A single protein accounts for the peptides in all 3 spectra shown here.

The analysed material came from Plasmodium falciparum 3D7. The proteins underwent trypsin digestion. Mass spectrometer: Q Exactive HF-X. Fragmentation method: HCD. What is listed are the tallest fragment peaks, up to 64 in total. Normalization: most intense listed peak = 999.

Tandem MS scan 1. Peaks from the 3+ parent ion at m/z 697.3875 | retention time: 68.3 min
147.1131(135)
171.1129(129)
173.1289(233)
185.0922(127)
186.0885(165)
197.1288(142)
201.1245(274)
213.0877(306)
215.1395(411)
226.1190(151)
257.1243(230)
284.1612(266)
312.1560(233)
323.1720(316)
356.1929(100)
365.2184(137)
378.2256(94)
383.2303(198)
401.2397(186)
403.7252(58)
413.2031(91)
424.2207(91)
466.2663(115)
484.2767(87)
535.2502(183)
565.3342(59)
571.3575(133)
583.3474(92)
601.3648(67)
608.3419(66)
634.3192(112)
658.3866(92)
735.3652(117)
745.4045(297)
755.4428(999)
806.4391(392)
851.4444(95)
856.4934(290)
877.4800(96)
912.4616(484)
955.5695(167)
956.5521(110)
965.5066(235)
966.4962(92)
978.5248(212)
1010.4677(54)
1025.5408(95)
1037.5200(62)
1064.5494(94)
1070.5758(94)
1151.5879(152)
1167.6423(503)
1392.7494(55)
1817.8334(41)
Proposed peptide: VTTVVTPPQPDVTPSPLSVR, 99%
Peak assignments:
147.1131(135) = ?
171.1129(129) = ?
173.1289(233) = a2
185.0922(127) = internal-PS
186.0885(165) = ?
197.1288(142) = ?
201.1245(274) = b2
213.0877(306) = internal-PD
215.1395(411) = ?
226.1190(151) = internal-PQ
257.1243(230) = ?
284.1612(266) = b3-18
312.1560(233) = internal-PDV
323.1720(316) = internal-PPQ
356.1929(100) = ?
365.2184(137) = ?
378.2256(94) = y7^2+
383.2303(198) = b4-18
401.2397(186) = b4
403.7252(58) = ?
413.2031(91) = internal-PDVT
424.2207(91) = internal-TPPQ
466.2663(115) = ?
484.2767(87) = ?
535.2502(183) = internal-PPQPD
565.3342(59) = ?
571.3575(133) = y5
583.3474(92) = b6-18
601.3648(67) = b6
608.3419(66) = ?
634.3192(112) = internal-PPQPDV
658.3866(92) = y6
735.3652(117) = ?
745.4045(297) = y14^2+
755.4428(999) = y7
806.4391(392) = ?
851.4444(95) = ?
856.4934(290) = y8
877.4800(96) = ?
912.4616(484) = ?
955.5695(167) = y9
956.5521(110) = ?
965.5066(235) = ?
966.4962(92) = ?
978.5248(212) = ?
1010.4677(54) = ?
1025.5408(95) = ?
1037.5200(62) = ?
1064.5494(94) = ?
1070.5758(94) = y10
1151.5879(152) = ?
1167.6423(503) = y11
1392.7494(55) = y13
1817.8334(41) = ?

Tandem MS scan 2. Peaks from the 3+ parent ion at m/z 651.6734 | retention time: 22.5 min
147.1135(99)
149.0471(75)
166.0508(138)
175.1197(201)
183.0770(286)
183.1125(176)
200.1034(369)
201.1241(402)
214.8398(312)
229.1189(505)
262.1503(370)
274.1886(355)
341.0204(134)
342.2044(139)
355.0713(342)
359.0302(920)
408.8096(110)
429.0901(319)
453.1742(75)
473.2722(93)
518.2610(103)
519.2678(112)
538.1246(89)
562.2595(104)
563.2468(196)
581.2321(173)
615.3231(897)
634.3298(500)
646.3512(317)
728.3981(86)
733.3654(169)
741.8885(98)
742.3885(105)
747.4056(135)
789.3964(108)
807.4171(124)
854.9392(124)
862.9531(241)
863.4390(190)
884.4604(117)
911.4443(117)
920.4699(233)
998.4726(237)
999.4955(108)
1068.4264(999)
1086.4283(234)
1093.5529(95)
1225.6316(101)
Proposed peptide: IDLEEKNINHTKEQNK, 99%
Peak assignments:
147.1135(99) = y1
149.0471(75) = ?
166.0508(138) = ?
175.1197(201) = ?
183.0770(286) = ?
183.1125(176) = ?
200.1034(369) = ?
201.1241(402) = a2
214.8398(312) = ?
229.1189(505) = b2
262.1503(370) = ?
274.1886(355) = ?
341.0204(134) = ?
342.2044(139) = b3
355.0713(342) = ?
359.0302(920) = ?
408.8096(110) = ?
429.0901(319) = ?
453.1742(75) = ?
473.2722(93) = ?
518.2610(103) = y4
519.2678(112) = ?
538.1246(89) = ?
562.2595(104) = ?
563.2468(196) = ?
581.2321(173) = ?
615.3231(897) = ?
634.3298(500) = ?
646.3512(317) = y5
728.3981(86) = ?
733.3654(169) = ?
741.8885(98) = y12^2+
742.3885(105) = y12^2+ 13C
747.4056(135) = y6
789.3964(108) = ?
807.4171(124) = ?
854.9392(124) = ?
862.9531(241) = y14^2+
863.4390(190) = ?
884.4604(117) = y7
911.4443(117) = ?
920.4699(233) = y15^2+
998.4726(237) = ?
999.4955(108) = ?
1068.4264(999) = ?
1086.4283(234) = ?
1093.5529(95) = ?
1225.6316(101) = y10

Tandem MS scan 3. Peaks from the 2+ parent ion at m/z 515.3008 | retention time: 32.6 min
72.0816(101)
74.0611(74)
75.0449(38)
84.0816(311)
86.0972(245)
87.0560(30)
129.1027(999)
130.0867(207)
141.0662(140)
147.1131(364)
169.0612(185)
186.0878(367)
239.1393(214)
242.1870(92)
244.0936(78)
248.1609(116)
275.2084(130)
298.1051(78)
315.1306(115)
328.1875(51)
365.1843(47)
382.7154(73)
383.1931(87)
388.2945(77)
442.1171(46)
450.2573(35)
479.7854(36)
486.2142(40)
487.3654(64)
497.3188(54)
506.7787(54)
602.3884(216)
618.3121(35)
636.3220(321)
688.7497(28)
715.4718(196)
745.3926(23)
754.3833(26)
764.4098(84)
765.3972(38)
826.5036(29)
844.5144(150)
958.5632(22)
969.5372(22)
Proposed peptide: ANELDVLKK, 99%
Peak assignments:
72.0816(101) = immonium V
74.0611(74) = ?
75.0449(38) = ?
84.0816(311) = immonium K-17
86.0972(245) = immonium L/I
87.0560(30) = immonium N
129.1027(999) = y1-18
130.0867(207) = y1-17
141.0662(140) = ?
147.1131(364) = y1
169.0612(185) = b2-17
186.0878(367) = b2
239.1393(214) = ?
242.1870(92) = internal-LK
244.0936(78) = internal-NE
248.1609(116) = ?
275.2084(130) = y2
298.1051(78) = b3-17
315.1306(115) = b3
328.1875(51) = internal-LDV
365.1843(47) = ?
382.7154(73) = ?
383.1931(87) = ?
388.2945(77) = y3
442.1171(46) = ?
450.2573(35) = ?
479.7854(36) = y8^2+
486.2142(40) = ?
487.3654(64) = y4
497.3188(54) = ?
506.7787(54) = ?
602.3884(216) = y5
618.3121(35) = ?
636.3220(321) = ?
688.7497(28) = ?
715.4718(196) = y6
745.3926(23) = ?
754.3833(26) = ?
764.4098(84) = ?
765.3972(38) = ?
826.5036(29) = y7-18
844.5144(150) = y7
958.5632(22) = y8
969.5372(22) = ?

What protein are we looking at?
Merozoite surface protein 1 (MSP1, Q8I0U8).